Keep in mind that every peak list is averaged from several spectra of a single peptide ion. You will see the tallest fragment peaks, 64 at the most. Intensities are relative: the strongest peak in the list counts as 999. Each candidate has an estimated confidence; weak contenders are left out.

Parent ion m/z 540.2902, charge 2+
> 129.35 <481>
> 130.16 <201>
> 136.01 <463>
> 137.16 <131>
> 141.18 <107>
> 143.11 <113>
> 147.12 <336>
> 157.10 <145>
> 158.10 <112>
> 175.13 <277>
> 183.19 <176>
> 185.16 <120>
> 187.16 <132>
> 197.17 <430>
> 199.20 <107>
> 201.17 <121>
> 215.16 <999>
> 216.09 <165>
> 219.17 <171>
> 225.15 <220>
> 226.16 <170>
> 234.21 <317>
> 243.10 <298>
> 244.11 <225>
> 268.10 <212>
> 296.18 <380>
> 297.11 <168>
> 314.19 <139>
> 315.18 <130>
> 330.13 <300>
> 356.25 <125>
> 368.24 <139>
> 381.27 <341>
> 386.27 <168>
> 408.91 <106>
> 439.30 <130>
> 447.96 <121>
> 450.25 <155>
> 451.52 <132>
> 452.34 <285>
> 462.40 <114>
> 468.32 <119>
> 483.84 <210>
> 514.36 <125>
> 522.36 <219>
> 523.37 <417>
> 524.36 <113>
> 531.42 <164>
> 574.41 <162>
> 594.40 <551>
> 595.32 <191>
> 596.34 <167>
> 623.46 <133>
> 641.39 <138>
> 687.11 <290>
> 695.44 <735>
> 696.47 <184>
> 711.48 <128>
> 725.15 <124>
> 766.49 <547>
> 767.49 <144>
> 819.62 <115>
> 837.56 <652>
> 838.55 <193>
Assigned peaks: 147.12 [y1 +K], 234.21 [y2 +S], 381.27 [y3 +F], 452.34 [y4 +A], 523.37 [y5 +A], 594.40 [y6 +A], 695.44 [y7 +T], 766.49 [y8 +A], 837.56 [y9 +A], 243.10 [b2 +EL], 314.19 [b3 +A], 225.15 [b2-H2O], 296.18 [b3-H2O], 468.32 [b5-H2O], 215.16 [a2], 531.42 [parent-H2O++], 524.36 [y5 13C], 595.32 [y6 13C], 696.47 [y7 13C], 767.49 [y8 13C], 838.55 [y9 13C]
Proposed sequence: ELAATAAAFSK, probability 99%
Modified residues: none
Theoretical neutral mass: 1078.5659 Da
Intensity explained: 49%
Residues whose order the peaks leave open: E1-L2

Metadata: Organism(s): Zea mays. Fragmentation technique: HCD. Fragments were measured at unit resolution, so match them within 0.5 m/z.